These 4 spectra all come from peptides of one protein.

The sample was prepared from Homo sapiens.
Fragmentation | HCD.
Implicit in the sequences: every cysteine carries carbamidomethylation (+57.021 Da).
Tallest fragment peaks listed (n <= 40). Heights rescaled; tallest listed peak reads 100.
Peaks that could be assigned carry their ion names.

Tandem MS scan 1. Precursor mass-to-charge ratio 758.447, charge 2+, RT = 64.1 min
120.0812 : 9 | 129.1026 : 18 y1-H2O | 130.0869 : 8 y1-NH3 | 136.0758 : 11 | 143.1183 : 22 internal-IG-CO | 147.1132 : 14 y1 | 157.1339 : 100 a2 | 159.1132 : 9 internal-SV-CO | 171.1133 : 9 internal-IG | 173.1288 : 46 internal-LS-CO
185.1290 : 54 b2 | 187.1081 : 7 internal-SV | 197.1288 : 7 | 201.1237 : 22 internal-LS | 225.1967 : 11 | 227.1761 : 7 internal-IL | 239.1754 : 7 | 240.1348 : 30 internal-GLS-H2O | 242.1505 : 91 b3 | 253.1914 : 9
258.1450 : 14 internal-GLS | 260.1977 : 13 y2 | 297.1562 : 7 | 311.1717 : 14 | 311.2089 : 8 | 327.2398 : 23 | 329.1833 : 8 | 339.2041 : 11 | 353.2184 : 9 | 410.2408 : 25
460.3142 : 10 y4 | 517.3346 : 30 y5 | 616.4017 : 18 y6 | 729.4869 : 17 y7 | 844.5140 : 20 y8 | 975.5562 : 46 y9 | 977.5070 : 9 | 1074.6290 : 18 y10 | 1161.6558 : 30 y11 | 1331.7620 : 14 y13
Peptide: AIGLSVMDLVGSILK
How sure: high

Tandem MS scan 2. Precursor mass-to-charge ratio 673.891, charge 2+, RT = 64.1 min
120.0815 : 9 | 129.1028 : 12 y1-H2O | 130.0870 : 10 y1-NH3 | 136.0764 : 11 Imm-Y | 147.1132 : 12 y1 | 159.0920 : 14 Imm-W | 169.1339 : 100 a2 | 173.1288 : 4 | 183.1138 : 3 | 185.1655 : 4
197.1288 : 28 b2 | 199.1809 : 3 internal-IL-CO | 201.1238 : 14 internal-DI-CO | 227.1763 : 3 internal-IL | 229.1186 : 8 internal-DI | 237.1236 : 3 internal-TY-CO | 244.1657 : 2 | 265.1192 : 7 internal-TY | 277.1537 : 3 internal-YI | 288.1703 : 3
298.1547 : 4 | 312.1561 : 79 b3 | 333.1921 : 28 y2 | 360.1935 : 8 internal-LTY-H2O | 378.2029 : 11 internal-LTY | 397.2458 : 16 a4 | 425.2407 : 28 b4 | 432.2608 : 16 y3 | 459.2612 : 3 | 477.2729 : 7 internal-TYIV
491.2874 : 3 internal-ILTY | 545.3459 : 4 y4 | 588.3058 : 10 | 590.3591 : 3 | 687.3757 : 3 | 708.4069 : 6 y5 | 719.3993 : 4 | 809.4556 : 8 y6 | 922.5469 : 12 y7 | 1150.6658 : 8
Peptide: PVDILTYIVWK
How sure: high

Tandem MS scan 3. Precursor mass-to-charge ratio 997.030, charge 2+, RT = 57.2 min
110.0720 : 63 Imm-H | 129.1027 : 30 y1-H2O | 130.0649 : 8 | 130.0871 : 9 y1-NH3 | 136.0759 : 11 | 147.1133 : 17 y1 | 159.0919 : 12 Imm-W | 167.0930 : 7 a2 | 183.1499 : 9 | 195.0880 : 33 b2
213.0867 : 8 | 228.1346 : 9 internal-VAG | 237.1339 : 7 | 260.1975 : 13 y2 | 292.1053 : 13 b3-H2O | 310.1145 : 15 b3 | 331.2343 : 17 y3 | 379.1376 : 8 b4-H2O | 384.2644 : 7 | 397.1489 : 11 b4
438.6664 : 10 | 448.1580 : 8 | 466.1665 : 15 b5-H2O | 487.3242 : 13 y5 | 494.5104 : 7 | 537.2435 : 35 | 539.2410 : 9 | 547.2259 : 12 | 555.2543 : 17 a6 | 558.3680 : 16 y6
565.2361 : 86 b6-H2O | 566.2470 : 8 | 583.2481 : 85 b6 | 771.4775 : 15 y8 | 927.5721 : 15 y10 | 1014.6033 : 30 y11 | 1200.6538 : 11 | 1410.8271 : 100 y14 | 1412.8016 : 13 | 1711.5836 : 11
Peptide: HGDSSVPLWSGVNVAGVALK
How sure: high

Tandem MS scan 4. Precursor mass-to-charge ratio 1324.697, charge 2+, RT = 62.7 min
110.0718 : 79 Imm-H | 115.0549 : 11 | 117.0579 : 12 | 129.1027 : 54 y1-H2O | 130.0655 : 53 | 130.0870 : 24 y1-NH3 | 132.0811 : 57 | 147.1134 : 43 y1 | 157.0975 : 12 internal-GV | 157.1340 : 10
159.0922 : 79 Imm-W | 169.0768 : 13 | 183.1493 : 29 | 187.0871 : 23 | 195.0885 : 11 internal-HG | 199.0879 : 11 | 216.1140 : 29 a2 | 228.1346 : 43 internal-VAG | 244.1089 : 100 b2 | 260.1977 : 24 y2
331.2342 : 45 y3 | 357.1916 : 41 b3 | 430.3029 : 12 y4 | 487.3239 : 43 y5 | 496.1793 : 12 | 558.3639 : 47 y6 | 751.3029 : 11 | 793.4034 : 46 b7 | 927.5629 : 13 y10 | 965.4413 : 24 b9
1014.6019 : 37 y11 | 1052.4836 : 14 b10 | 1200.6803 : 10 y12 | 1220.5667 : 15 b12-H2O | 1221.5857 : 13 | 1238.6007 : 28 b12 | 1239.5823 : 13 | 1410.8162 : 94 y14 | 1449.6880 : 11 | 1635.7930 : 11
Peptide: GWIIGEHGDSSVPLWSGVNVAGVALK
How sure: high

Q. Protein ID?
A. L-lactate dehydrogenase C chain (LDHC, P07864).

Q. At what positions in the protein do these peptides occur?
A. PVDILTYIVWK (139-149), GWIIGEHGDSSVPLWSGVNVAGVALK (187-212), HGDSSVPLWSGVNVAGVALK (193-212), AIGLSVMDLVGSILK (251-265).

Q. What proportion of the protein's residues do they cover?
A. Coverage = 52/332 residues = 16%.